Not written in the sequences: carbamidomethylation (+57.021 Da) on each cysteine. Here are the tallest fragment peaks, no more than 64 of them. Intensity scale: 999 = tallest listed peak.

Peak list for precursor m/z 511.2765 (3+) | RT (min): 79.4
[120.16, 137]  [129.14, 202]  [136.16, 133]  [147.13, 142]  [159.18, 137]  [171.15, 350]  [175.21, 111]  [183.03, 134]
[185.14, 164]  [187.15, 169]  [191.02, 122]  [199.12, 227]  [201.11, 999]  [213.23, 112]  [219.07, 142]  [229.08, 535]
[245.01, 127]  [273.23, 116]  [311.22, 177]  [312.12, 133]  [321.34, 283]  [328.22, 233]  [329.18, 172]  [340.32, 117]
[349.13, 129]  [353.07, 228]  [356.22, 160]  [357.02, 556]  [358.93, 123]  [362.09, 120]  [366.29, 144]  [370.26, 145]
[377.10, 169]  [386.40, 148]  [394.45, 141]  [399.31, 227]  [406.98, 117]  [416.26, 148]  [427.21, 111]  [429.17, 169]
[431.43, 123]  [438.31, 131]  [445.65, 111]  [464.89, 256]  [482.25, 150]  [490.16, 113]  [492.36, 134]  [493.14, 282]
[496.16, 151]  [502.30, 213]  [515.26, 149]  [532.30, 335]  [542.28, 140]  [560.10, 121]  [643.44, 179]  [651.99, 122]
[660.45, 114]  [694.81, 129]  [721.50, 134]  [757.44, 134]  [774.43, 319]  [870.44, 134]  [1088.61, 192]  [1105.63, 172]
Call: DLVVSMLNQTNGLK
Confidence: 99%
Modified residues: none; Formula: C65H114N18O22S; Bond coverage: 8 of 13; Neutral mass: 1530.808 Da
Matched peaks: 147.13 = y1, 159.18 = y3²⁺, 532.30 = y5, 660.45 = y6, 774.43 = y7, 1105.63 = y10, 229.08 = b2, 328.22 = b3, 427.21 = b4, 129.14 = y1-H2O, 515.26 = y5-NH3, 757.44 = y7-NH3, 870.44 = y8-NH3, 542.28 = b10-H2O²⁺, 201.11 = a2, 399.31 = a4

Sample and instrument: This one is from Methylorubrum extorquens PA1. Recorded for this sample: strain: PA1; material: bacterial cells. Digest: trypsin. Recorded with HCD fragmentation (instrument: Orbitrap Fusion). MS2 resolution: low (0.5 m/z tolerance).